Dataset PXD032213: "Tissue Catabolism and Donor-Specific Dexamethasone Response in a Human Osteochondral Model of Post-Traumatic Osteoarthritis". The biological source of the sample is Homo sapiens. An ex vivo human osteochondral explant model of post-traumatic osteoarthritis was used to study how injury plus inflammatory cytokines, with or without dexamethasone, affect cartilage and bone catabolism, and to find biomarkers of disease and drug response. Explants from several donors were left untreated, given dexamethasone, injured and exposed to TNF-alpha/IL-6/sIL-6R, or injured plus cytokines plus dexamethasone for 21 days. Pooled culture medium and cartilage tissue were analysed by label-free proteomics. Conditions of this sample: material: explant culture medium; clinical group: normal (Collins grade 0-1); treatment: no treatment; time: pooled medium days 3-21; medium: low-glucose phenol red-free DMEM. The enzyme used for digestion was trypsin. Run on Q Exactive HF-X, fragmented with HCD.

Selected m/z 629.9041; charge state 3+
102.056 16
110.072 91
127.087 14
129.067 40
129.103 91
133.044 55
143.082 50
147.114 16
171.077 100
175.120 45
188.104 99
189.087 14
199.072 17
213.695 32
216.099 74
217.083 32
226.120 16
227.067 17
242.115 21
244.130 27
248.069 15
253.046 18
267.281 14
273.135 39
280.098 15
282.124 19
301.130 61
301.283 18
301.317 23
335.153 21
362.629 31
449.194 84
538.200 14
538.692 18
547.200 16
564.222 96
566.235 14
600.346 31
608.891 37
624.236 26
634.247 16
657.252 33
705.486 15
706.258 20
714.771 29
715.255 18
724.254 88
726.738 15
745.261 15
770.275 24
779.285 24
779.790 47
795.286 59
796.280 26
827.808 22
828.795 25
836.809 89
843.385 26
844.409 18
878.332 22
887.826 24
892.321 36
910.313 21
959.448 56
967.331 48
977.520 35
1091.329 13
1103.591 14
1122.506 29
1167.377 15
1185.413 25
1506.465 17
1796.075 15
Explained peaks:
y1 +R	175.120
y2 +C[+57.0215]	335.153
y3 +N	449.194
y4 +D	564.222
y5 +C[+57.0215]	724.254
y5(2+)	362.629
y6 +A	795.286
y7 +D	910.313
y8 +G	967.331
y9 +W[+31.9898]	1185.413
y10(2+) +K	657.252
y11(2+) +D	714.771
y12(2+) +E	779.285
y13(2+) +D	836.809
b2 +NT	216.099
b9(2+)	547.200
y7-18	892.321
y9-18	1167.377
y11-17(2+)	706.258
y12-18(2+)	770.275
y13-18(2+)	827.808
y14-18(2+)	878.332
b2-17	199.072
b9-18(2+)	538.200
b9-17(2+)	538.692
a2	188.104
precursor-17(3+)	624.236
int(TD-28)	189.087
int(TD)	217.083
int(DK)	244.130
imm E	102.056
imm C(cam)	133.044
Sequences that fit:
  NTDEDKW[+31.9898]GDAC[+57.0215]DNC[+57.0215]R (good)
Modifications: dioxidation on W7, carbamidomethylation on C11 and carbamidomethylation on C14
Precursor error: +5.8 ppm
From protein: Cartilage oligomeric matrix protein (COMP, P49747)
Protein's organism: Homo sapiens
Measured neutral mass: 1886.690 Da